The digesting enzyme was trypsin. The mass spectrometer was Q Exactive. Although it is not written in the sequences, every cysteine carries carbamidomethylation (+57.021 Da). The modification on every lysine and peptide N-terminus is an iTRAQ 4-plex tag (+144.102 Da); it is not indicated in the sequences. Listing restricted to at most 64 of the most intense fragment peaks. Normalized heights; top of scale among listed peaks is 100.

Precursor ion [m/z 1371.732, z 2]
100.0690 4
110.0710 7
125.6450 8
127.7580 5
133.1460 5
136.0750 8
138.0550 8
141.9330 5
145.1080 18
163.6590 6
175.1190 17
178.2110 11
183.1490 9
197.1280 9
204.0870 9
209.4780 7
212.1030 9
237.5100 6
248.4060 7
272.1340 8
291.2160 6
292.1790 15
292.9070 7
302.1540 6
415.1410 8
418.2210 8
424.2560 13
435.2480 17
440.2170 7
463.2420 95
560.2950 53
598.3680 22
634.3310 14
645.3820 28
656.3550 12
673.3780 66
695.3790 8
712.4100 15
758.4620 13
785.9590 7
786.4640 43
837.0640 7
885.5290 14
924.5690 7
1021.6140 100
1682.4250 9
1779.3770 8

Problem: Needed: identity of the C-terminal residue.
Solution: That is arginine (R).

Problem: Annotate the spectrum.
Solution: 175.1190: y1 +R, 598.3680: y5, 712.4100: y6 +N, 924.5690: y8 +VL, 1021.6140: y9 +P, 292.1790: b1 +F, 463.2420: b3 +GN, 560.2950: b4 +P, 673.3780: b5 +L, 786.4640: b6 +L, 885.5290: b7 +V, 272.1340: y2-NH3, 695.3790: y6-NH3, 656.3550: b5-NH3, 435.2480: a3, 645.3820: a5, 197.1280: internal-PV, 212.1030: internal-NP, 424.2560: internal-PVLN, 136.0750: immonium Y, 145.1080: cleaved tag

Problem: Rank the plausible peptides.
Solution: FGNPLLVQDVESYDPVLNPVLNR
Assignment confidence: secure
Next best: none